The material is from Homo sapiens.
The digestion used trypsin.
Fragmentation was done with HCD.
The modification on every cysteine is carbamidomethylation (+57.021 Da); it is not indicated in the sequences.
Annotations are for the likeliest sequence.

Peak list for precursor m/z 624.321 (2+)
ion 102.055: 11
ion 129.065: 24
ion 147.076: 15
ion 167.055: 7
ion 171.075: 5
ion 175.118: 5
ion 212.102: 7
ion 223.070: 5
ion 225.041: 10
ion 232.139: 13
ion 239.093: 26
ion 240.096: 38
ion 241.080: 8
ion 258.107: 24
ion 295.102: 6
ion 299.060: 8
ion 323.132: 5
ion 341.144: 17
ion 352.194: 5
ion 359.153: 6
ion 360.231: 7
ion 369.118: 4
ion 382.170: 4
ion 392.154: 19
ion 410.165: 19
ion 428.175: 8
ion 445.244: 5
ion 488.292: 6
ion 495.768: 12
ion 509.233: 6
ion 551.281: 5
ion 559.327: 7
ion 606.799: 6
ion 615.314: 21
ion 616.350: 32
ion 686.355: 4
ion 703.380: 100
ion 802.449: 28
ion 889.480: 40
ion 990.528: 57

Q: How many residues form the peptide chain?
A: 12 amino acid residues.

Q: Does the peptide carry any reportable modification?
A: No, none to report.

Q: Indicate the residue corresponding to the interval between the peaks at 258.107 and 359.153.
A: The difference is 101.046, which corresponds to threonine (T), residue mass 101.048.

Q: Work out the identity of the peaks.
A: 175.118 y1 +R, 232.139 y2 +G, 360.231 y3 +K, 488.292 y4 +Q, 559.327 y5 +A, 616.350 y6 +G, 703.380 y7 +S, 352.194 y7^2, 802.449 y8 +V, 889.480 y9 +S, 445.244 y9^2, 990.528 y10 +T, 495.768 y10^2, 258.107 b2 +EQ, 359.153 b3 +T, 686.355 y7-NH3, 551.281 y11-NH3^2, 240.096 b2-H2O, 241.080 b2-NH3, 341.144 b3-H2O, 428.175 b4-H2O, 102.055 a1, 615.314 prec-H2O^2, 129.065 int GA

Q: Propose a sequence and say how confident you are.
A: {"EQTSVSGAQKGR": 0.99}

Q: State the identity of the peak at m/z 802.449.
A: Peak at m/z 802.449, assigned y8: the last 8 residues (VSGAQKGR), charge 1+.